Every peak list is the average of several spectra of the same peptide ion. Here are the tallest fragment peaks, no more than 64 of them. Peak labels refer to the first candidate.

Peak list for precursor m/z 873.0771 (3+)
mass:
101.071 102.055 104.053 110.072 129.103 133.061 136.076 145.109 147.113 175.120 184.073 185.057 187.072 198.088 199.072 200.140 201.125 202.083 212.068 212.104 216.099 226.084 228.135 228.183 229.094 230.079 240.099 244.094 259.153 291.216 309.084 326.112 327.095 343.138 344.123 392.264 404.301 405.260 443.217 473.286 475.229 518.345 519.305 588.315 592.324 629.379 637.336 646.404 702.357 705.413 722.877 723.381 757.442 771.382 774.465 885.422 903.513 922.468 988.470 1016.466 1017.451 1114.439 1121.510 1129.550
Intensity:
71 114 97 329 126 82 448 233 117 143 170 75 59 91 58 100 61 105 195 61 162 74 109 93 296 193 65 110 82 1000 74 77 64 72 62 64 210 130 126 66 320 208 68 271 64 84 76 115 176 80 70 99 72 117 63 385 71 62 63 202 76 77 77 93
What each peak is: y1 = 291.216, y2 = 404.301, y3 = 518.345, y4 = 646.404, y5 = 774.465, y6 = 903.513, b3 = 475.229, b4 = 588.315, b5 = 702.357, b8 = 1114.439, y4-NH3 = 629.379, y5-NH3 = 757.442, b6-H3PO4 = 771.382, b7-H3PO4 = 885.422, b8-H3PO4 = 1016.466, internal TN-H2O = 198.088, internal IN-CO = 200.140, internal ND-CO = 202.083, internal TN = 216.099, internal NE-H2O = 226.084, internal IN = 228.135, internal ND = 230.079, internal NE = 244.094, Imm-Q = 101.071, Imm-E = 102.055, Imm-M = 104.053, tag ion = 145.109
First choice: (+144.10)-TNDINS(+79.97)NMIGTNTNEQQNIK(+144.10)
Conf.: 99%
Other possibilities: n/a
Modifications: an iTRAQ 4-plex tag on the N-terminus, phosphorylation on S6 and an iTRAQ 4-plex tag on K20
Molecular formula: C97[13C]6H174N31[15N]2O42PS
Share of listed intensity explained: 55%
Bonds covered: 10 of 19
Order taken from the database: T1-D3, S6-M8, I9-N14

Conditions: The sample comes from Plasmodium falciparum. Fragment ions were generated by HCD.